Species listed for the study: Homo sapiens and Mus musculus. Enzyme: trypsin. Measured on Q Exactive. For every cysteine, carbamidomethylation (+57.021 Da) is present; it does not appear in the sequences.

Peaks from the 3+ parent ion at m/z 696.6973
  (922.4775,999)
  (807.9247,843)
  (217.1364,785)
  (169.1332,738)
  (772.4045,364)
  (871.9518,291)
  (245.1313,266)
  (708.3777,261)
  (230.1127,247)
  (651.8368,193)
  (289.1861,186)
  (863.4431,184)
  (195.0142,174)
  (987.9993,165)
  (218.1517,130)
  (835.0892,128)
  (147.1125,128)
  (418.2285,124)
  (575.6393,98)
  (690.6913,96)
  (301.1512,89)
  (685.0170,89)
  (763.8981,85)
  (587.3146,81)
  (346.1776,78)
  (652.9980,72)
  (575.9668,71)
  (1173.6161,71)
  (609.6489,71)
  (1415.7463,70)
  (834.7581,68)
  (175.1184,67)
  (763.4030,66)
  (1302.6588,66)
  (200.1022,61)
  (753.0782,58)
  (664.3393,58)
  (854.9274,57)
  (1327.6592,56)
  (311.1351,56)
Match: LMTQAQLEEATRQAVEAAK
Conf.: 99%
Modified residues: none | Formula: C87H150N26O31S | Calculated mass: 2087.0681 Da | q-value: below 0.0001 | Species: Homo sapiens | Residues whose order the peaks leave open: E9-V15
Peak assignments:
  (922.4775,999) = y17^2+
  (807.9247,843) = y15^2+
  (217.1364,785) = a2
  (169.1332,738) = ?
  (772.4045,364) = y14^2+
  (871.9518,291) = y16^2+
  (245.1313,266) = b2
  (708.3777,261) = y13^2+
  (230.1127,247) = TQ internal
  (651.8368,193) = y12^2+
  (289.1861,186) = y3
  (863.4431,184) = y16-17^2+
  (195.0142,174) = ?
  (987.9993,165) = y18^2+
  (218.1517,130) = y2
  (835.0892,128) = ?
  (147.1125,128) = y1
  (418.2285,124) = y4
  (575.6393,98) = ?
  (690.6913,96) = precursor-18^3+
  (301.1512,89) = TQA internal
  (685.0170,89) = ?
  (763.8981,85) = y14-17^2+
  (587.3146,81) = y11^2+
  (346.1776,78) = b3
  (652.9980,72) = ?
  (575.9668,71) = ?
  (1173.6161,71) = y11
  (609.6489,71) = ?
  (1415.7463,70) = y13
  (834.7581,68) = ?
  (175.1184,67) = ?
  (763.4030,66) = y14-18^2+
  (1302.6588,66) = y12
  (200.1022,61) = QA internal
  (753.0782,58) = ?
  (664.3393,58) = ?
  (854.9274,57) = ?
  (1327.6592,56) = ?
  (311.1351,56) = ?